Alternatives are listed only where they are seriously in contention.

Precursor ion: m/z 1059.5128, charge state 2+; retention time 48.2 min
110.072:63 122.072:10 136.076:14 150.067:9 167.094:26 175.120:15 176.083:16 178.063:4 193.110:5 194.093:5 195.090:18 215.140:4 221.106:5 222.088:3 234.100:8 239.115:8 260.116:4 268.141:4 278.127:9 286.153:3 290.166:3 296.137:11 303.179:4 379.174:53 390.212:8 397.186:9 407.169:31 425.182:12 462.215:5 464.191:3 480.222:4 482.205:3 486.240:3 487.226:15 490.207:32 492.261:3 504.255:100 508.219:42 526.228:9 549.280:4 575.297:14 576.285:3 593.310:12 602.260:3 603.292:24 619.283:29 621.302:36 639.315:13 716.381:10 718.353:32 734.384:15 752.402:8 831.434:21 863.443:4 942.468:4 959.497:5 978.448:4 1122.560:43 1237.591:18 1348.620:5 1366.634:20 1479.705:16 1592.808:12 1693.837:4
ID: Q[Deamidated]TGHTLLEDYQIVDNSQR
Match probability: 0.99
Other candidates: none close
Chemical formula: C89H140N26O34; Intensity explained: 74%; Backbone bonds with an ion: 14 of 17; Organism: Homo sapiens; Measured neutral mass: 2117.011 Da
Assignments:
| m/z | ion |
|---|---|
| 110.07 | imm H |
| 136.08 | imm Y |
| 167.09 | internal GH-CO |
| 175.12 | y1 |
| 195.09 | internal GH |
| 215.14 | internal TL |
| 221.11 | internal HT-H2O |
| 239.12 | internal HT |
| 278.13 | internal TGH-H2O |
| 286.15 | y2-NH3 |
| 296.14 | internal TGH |
| 303.18 | y2 |
| 390.21 | y3 |
| 397.19 | a4 |
| 407.17 | b4-H2O |
| 425.18 | b4 |
| 486.24 | y4-H2O |
| 487.23 | y4-NH3 |
| 504.26 | y4 |
| 508.22 | b5-H2O |
| 526.23 | b5 |
| 602.26 | y5-NH3 |
| 619.28 | y5 |
| 621.30 | b6-H2O |
| 639.32 | b6 |
| 718.35 | y6 |
| 734.38 | b7-H2O |
| 752.40 | b7 |
| 831.43 | y7 |
| 942.47 | y8-NH3 |
| 959.50 | y8 |
| 978.45 | b9-H2O |
| 1122.56 | y9 |
| 1237.59 | y10 |
| 1348.62 | y11-H2O |
| 1366.63 | y11 |
| 1479.71 | y12 |
| 1592.81 | y13 |
| 1693.84 | y14 |

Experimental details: The sample under study is from Homo sapiens. Fragmentation = HCD.